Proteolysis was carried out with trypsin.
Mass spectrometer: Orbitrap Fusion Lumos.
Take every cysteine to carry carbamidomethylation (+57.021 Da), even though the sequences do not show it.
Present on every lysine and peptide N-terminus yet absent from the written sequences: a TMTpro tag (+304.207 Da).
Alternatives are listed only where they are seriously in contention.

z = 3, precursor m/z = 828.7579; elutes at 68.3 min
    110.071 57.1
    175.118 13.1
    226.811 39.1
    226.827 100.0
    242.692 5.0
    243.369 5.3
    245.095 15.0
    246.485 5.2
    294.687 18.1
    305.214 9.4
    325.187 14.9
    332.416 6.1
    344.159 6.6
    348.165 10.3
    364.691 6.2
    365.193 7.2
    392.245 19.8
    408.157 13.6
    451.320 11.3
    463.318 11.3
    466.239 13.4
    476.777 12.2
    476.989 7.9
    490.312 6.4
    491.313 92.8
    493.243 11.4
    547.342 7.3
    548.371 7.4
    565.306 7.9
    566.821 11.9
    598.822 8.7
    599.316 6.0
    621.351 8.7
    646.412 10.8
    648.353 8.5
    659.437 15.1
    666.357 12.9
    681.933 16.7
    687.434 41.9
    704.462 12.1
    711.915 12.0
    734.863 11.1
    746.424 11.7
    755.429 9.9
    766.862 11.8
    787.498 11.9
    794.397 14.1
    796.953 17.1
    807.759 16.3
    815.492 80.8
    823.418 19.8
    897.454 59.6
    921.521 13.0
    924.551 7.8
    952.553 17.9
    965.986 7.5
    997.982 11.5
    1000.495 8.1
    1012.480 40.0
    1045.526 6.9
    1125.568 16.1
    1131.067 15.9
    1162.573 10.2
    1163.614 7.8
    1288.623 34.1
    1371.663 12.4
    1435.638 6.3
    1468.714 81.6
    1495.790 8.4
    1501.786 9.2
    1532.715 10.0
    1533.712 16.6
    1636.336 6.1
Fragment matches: y1 +R = 175.12, y2 +W[Trp->Kynurenin] = 365.19, y3 +T = 466.24, y4 +V = 565.31, y7 +GQF = 897.45, y8 +D = 1012.48, y9 +I = 1125.57, y10 +Y = 1288.62, y12 +PM[Oxidation] = 1532.72, y12(2+) = 766.86, b1 +S = 392.25, b2 +V = 491.31, b4 +PV = 687.43, b5 +Q = 815.49, b6 +H = 952.55, b6(2+) = 476.78, b8(2+) +PM[Oxidation] = 598.82, y2-NH3 = 348.17, y11-CH4SO = 1371.66, y12-CH4SO = 1468.71, y12-CH4SO(2+) = 734.86, a2 = 463.32, a4 = 659.44, a5 = 787.50, a6 = 924.55, internal PM[Oxidation] = 245.10, internal PVQ = 325.19, internal PM[Oxidation]Y = 408.16, H immonium = 110.07, cleaved tag = 305.21, y12 iso1 = 1533.71
Top candidate: SVPVQHPM[Oxidation]YIDGQFVTW[Trp->Kynurenin]R
How sure: fairly high
Calculated monoisotopic mass: 2483.2592 Da
Precursor mass error: -3.0 ppm
Order not shown by the fragments: P3-V4, P7-M8, G12-F14